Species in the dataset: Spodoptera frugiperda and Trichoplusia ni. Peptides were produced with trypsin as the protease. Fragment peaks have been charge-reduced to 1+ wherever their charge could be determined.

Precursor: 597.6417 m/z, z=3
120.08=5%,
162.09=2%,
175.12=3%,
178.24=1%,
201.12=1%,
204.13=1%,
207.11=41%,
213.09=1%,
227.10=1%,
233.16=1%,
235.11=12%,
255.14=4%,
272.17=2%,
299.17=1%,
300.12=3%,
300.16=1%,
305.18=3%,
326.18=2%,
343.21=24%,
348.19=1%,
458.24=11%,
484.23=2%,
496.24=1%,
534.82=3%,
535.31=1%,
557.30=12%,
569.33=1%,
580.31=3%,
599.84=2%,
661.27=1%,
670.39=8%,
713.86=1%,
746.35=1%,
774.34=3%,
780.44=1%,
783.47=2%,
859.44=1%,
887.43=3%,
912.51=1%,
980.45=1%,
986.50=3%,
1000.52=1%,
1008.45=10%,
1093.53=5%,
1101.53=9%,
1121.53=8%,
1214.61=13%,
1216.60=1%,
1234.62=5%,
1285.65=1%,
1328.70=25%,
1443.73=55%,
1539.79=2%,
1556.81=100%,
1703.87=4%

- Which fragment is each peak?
  175.12  y1
272.17  y2
343.21  y3
458.24  y4
557.30  y5
670.39  y6
783.47  y7
912.51  y8
534.82  y9++
1328.70  y11
1443.73  y12
1556.81  y13
1703.87  y14
235.11  b2
348.19  b3
1008.45  b8
1121.53  b9
1234.62  b10
255.14  y2-NH3
713.86  y12-NH3++
1539.79  y13-NH3
1216.60  b10-H2O
207.11  a2
980.45  a8
1093.53  a9
120.08  imm(F)

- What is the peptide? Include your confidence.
  SFLDMERELLVDAPR
Est. probability: 0.99
Could also be: none close

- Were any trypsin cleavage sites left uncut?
  Missed sites: 1, after R7.